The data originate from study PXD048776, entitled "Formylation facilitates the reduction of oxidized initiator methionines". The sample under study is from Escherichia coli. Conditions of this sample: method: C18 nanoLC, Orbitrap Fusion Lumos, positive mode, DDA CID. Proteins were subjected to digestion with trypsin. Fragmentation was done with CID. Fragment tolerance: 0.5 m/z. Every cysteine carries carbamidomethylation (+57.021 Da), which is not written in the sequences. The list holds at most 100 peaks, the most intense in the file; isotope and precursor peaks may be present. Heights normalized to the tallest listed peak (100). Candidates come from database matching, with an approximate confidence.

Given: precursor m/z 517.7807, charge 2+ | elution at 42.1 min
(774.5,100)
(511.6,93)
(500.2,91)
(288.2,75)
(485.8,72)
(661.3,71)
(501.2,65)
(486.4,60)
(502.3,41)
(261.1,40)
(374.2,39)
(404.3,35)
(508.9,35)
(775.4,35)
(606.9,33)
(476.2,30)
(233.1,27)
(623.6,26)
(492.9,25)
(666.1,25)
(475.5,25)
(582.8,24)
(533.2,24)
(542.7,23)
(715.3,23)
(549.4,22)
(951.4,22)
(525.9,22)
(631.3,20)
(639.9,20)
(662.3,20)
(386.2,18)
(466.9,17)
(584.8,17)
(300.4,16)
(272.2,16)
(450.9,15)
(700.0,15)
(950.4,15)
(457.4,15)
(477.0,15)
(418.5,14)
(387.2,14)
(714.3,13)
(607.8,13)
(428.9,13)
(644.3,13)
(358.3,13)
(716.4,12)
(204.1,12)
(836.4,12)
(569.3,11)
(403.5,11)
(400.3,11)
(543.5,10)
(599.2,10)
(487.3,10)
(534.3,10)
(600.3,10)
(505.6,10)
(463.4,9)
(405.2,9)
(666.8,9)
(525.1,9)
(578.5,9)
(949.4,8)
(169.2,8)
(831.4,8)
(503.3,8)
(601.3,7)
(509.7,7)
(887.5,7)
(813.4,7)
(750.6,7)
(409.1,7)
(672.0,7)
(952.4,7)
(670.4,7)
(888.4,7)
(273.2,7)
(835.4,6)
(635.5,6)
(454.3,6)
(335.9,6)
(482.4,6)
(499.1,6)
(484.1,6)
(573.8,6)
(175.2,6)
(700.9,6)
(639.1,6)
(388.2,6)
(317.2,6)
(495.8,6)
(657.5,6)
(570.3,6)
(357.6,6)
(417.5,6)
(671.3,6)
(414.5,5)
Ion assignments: y2 204.1, y3 317.2, y4 404.3, y5 533.2, y6 661.3, y7 774.5, y8 887.5, b2 261.1, b3 374.2, b5 631.3, b7 831.4, b8 888.4, y4-H2O 386.2, y6-NH3 644.3, b7-H2O 813.4, a2 233.1, precursor-H2O²⁺ 508.9, y4 M+1 405.2, y5 M+1 534.3, y6 M+1 662.3, y7 M+1 775.4
Candidate: M[Oxidation]LLQESIGK
Probability correct: 0.99
Competing matches: -
Intensity explained: 28%; Bonds covered: 8 of 8; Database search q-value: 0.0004; Protein match: NADH-quinone oxidoreductase subunit B (nuoB, P0AFC9); Neutral mass: 1033.547 Da; Cleavage: one end was not made by the enzyme; Order not fixed by the main ion series: none